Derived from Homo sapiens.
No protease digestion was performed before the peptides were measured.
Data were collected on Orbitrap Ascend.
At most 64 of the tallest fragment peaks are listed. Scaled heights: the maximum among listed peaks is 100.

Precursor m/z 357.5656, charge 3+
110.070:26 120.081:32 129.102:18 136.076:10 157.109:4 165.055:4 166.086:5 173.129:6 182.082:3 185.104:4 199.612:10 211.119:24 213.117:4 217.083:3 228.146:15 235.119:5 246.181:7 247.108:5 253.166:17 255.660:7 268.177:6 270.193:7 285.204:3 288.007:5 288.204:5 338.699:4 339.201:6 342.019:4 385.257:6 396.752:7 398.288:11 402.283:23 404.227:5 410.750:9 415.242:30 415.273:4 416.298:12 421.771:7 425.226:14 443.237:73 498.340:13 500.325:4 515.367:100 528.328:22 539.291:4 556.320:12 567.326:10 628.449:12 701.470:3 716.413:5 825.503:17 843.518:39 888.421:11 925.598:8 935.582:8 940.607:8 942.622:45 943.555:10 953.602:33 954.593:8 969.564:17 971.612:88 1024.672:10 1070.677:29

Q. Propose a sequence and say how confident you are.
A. ARQSIIRKV (confidence 99%)

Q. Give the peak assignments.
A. 211.119 -> b2-NH3, 213.117 -> b4-H2O 2+, 228.146 -> b2, 246.181 -> y2, 385.257 -> y3-NH3, 398.288 -> internal IRK, 402.283 -> y3, 415.242 -> a4, 425.226 -> b4-H2O, 443.237 -> b4, 498.340 -> y4-NH3, 500.325 -> y8 2+, 515.367 -> y4, 528.328 -> a5, 539.291 -> b5-NH3, 556.320 -> b5, 628.449 -> y5, 825.503 -> b7, 935.582 -> b8-H2O, 953.602 -> b8, 1070.677 -> precursor

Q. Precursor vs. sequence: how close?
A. Calculated m/z 357.5646 implies an error of +2.8 ppm.